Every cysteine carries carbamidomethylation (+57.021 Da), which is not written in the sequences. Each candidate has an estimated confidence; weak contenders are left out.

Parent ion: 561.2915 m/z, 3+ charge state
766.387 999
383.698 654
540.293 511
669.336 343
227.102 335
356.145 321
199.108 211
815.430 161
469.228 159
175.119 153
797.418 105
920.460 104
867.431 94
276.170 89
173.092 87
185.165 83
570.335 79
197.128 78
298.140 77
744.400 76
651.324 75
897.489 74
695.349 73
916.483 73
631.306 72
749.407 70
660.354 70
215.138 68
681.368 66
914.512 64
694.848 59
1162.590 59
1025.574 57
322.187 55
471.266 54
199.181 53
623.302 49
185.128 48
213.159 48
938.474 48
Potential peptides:
* FKPEELATPEAFFR	near certain, 99%
Mods: none; Chemical formula: C80H116N18O22; Calculated mass: 1680.8512 Da; Precursor error: +0.9 ppm; Explained intensity: 85%; Bonds covered: 9 of 13; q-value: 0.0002; Taxon: Aquifex aeolicus; Precursor neutral mass: 1680.853 Da; Residues whose order the peaks leave open: F1-K2, P3-E5, A11-F12
Interpreted peaks:
766.387 999 y6
383.698 654 y6²⁺
540.293 511 y4
669.336 343 y5
227.102 335 int PE
356.145 321 int PEE
199.108 211 int TP
815.430 161 b7
469.228 159 int PEEL
175.119 153 y1
797.418 105 b7-H2O
920.460 104 y8-H2O
867.431 94 y7
276.170 89 b2
173.092 87 int AT
185.165 83 ?
570.335 79 ?
197.128 78 ?
298.140 77 int PEA
744.400 76 b6
651.324 75 y5-H2O
897.489 74 ?
695.349 73 y12-H2O²⁺ 13C
916.483 73 b8
631.306 72 b5
749.407 70 ?
660.354 70 ?
215.138 68 ?
681.368 66 ?
914.512 64 ?
694.848 59 y12-H2O²⁺
1162.590 59 y10-H2O
1025.574 57 ?
322.187 55 y2
471.266 54 ?
199.181 53 ?
623.302 49 ?
185.128 48 int LA
213.159 48 ?
938.474 48 y8

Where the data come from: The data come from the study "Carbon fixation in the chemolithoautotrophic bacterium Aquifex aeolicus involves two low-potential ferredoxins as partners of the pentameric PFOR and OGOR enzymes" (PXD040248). Organism of origin: Aquifex aeolicus. Sample conditions: strain: VF5; material: cells; medium: SME mineral medium with H2/CO2 and thiosulfate; time: late exponential phase; extract: soluble fraction. Proteins were subjected to digestion with trypsin. Instrument: Q Exactive (fragmentation by HCD).